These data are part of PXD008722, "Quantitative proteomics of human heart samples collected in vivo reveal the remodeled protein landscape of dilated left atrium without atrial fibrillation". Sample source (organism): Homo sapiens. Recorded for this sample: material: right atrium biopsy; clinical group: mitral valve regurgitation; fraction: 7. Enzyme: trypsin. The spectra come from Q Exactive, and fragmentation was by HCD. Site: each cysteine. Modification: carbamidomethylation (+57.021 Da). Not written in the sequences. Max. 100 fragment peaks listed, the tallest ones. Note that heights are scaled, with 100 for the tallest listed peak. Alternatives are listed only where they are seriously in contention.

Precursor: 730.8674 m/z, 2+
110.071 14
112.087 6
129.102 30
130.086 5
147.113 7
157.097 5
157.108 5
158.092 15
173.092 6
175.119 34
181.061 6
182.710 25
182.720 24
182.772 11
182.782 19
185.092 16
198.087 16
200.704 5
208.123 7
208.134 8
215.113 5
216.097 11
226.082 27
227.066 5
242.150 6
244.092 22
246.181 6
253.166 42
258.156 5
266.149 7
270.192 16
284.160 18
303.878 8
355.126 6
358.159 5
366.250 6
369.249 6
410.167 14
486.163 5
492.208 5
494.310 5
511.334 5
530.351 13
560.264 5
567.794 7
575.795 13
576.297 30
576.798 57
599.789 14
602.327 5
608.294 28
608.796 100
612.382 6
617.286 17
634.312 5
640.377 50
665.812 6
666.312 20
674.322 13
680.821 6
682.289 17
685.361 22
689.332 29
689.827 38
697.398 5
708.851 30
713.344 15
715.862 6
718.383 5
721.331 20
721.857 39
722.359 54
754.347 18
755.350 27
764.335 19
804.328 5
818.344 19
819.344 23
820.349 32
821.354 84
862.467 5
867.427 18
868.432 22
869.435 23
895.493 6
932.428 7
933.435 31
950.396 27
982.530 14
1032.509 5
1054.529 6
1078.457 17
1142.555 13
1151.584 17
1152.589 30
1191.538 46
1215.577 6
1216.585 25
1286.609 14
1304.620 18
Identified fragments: 175.119 y1 +R | 764.335 y7 | 821.354 y8 +G | 950.396 y9 +E | 1078.457 y10 +Q | 1191.538 y11 +L | 674.322 y12++ +R | 270.192 b2 +IR | 511.334 b4 +LQ | 640.377 b5 +E | 697.398 b6 +G | 895.493 b8 +PT | 982.530 b9 +S | 1142.555 b10 +C | 1286.609 b12 +SG | 157.108 y1-H2O | 158.092 y1-NH3 | 215.113 y2-NH3 | 804.328 y8-NH3 | 665.812 y12-NH3++ | 253.166 b2-NH3 | 366.250 b3-NH3 | 494.310 b4-NH3 | 612.382 a5 | 721.857 p-H2O++ | 722.359 p-NH3++ | 112.087 imm(R-NH3)
Putative peptide: IRLQEGPTSCSGR [99%]
Modifications: only the fixed ones; Precursor error: +0.1 ppm; Explained intensity: 32%; Backbone bonds with an ion: 10 of 12; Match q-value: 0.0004; Source protein: Scavenger receptor cysteine-rich type 1 protein M130 (CD163, Q86VB7); Protein's organism: Homo sapiens; Precursor neutral mass: 1459.720 Da; Residues the ladder does not order: P7-T8, S11-G12